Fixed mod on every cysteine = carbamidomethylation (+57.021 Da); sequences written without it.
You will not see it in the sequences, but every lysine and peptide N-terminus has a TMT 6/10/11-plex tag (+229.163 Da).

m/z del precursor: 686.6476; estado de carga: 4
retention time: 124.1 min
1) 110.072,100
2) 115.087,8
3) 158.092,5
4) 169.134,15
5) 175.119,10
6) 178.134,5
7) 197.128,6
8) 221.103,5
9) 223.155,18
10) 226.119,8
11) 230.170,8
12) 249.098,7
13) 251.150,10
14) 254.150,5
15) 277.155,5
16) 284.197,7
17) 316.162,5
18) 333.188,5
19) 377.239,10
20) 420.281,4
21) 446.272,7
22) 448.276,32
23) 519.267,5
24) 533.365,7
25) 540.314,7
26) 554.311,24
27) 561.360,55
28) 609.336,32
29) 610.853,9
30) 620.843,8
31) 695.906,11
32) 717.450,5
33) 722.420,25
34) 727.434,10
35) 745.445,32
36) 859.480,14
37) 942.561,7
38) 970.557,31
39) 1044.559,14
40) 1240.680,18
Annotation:
m/z 175.12: y1
m/z 333.19: y3
m/z 446.27: y4
m/z 609.34: y5
m/z 722.42: y6
m/z 859.48: y7
m/z 1044.56: y9
m/z 1240.68: y11
m/z 620.84: y11^2
m/z 377.24: b1
m/z 448.28: b2
m/z 561.36: b3
m/z 745.45: b5
m/z 970.56: b7
m/z 554.31: b8^2
m/z 610.85: b9^2
m/z 695.91: b11^2
m/z 158.09: y1-17
m/z 316.16: y3-17
m/z 727.43: b5-18
m/z 420.28: a2
m/z 533.37: a3
m/z 717.45: a5
m/z 942.56: a7
m/z 169.13: internal PV-28
m/z 197.13: internal PV
m/z 223.16: internal HI-28
m/z 226.12: internal PQ
m/z 251.15: internal HI
m/z 254.15: internal PVG
m/z 277.16: internal IY
m/z 284.20: internal ILG
m/z 519.27: internal PVGQH
m/z 110.07: imm(H)
m/z 230.17: cleaved tag
Putative IDs:
1. FALPSPQHILGLPVGQHIYLSAR (0.99)
PTMs: only the fixed ones; Molecular formula: C126[13C]4H204N33[15N]O31; Calculated mass: 2742.5536 Da; Precursor error: +2.8 ppm; Explained intensity: 95%; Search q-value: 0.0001; From protein: NADH-cytochrome b5 reductase 3 (CYB5R3, P00387); Residues: 62-84; Organism: Homo sapiens; Stretches of unproven order: P4-S5, P6-Q7, L10-G11, P13-V14, G15-Q16, S21-A22

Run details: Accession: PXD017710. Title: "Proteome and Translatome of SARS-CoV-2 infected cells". The analysed material came from Homo sapiens. Sample conditions: run type: fraction series; material: cells; fraction: 8. Proteolytic enzyme: trypsin. Instrument and fragmentation method: Q Exactive HF, HCD.